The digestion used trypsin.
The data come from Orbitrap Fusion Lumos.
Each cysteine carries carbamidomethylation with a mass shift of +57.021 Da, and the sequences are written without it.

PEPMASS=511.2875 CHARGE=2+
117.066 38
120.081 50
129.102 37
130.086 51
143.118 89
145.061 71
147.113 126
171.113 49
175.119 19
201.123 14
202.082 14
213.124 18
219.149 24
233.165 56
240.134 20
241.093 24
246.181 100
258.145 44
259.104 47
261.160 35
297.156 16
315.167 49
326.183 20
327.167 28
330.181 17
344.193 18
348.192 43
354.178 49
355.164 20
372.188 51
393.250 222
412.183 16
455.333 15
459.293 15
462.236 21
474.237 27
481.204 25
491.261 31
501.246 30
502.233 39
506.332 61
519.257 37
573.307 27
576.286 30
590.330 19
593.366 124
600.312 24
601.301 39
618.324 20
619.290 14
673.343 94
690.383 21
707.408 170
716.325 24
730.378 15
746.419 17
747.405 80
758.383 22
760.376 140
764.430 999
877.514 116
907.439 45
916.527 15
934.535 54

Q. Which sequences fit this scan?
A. SGLGNSIFVK
Confidence: 99%

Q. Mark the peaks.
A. a2+ = 117.066, imm. F = 120.081, y1-H2O+ = 129.102, y1-NH3+ = 130.086, int. GL-CO = 143.118, b2+ = 145.061, y1+ = 147.113, int. GL = 171.113, int. SI = 201.123, int. NS = 202.082, int. IF-CO = 233.165, b3-H2O+ = 240.134, int. GNS-H2O = 241.093, y2+ = 246.181, b3+ = 258.145, int. GNS = 259.104, int. IF = 261.160, b4-H2O+ = 297.156, b4+ = 315.167, int. SIF-H2O = 330.181, int. SIF = 348.192, int. LGNS = 372.188, y3+ = 393.250, b5-NH3+ = 412.183, int. NSIF = 462.236, y4+ = 506.332, y5+ = 593.366, y6-NH3+ = 690.383, y6+ = 707.408, y7-H2O+ = 746.419, y7-NH3+ = 747.405, b8-H2O+ = 758.383, y7+ = 764.430, y8+ = 877.514, y9-H2O+ = 916.527, y9+ = 934.535

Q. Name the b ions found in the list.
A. b2, b3 and b4.